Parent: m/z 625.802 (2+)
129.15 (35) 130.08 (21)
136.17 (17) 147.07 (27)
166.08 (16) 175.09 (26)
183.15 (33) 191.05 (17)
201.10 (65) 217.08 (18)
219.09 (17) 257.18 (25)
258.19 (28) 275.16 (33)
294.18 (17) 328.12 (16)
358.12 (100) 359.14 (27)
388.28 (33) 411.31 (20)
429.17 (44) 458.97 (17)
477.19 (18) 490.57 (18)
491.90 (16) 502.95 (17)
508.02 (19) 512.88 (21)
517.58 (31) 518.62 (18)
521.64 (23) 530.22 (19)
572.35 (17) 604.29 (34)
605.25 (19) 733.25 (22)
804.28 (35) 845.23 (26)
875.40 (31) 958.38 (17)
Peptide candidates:
* EVM(+15.99)AAESELQK | 0.99
Modified residues: oxidation on M3
Formula: C51H87N13O21S
Explained intensity: 55%
Backbone bonds with an ion: 7 of 10
From protein: Protein DPCD (Dpcd, Q8BPA8)
Organism: Mus musculus
Fragment assignments: y_1-H2O at 129.15 | y_1 at 147.07 | a_2 at 201.10 | y_2-H2O at 257.18 | y_2-NH3 at 258.19 | y_2 at 275.16 | b_3-H2O at 358.12 | b_3-H2O 13C at 359.14 | y_3 at 388.28 | b_4-H2O at 429.17 | y_5 at 604.29 | y_6 at 733.25 | y_7 at 804.28 | b_8-H2O at 845.23 | y_8 at 875.40 | b_9-H2O at 958.38

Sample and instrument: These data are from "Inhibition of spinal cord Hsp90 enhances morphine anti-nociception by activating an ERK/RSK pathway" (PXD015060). The specimen is from Mus musculus. The study asks how inhibiting Hsp90 in the spinal cord changes mu-opioid receptor signaling and morphine pain relief in mice. For proteomics, spinal cord lysates from mice treated intrathecally with the Hsp90 inhibitor 17-AAG or with vehicle (3 mice each) were compared by label-free quantitative proteomics. The sample: material: spinal cord lysate; extract: SDS-PAGE gel slice, in-gel trypsin digest. Note that the instrument was Orbitrap Fusion Lumos. MS2 resolution: low (0.5 m/z tolerance).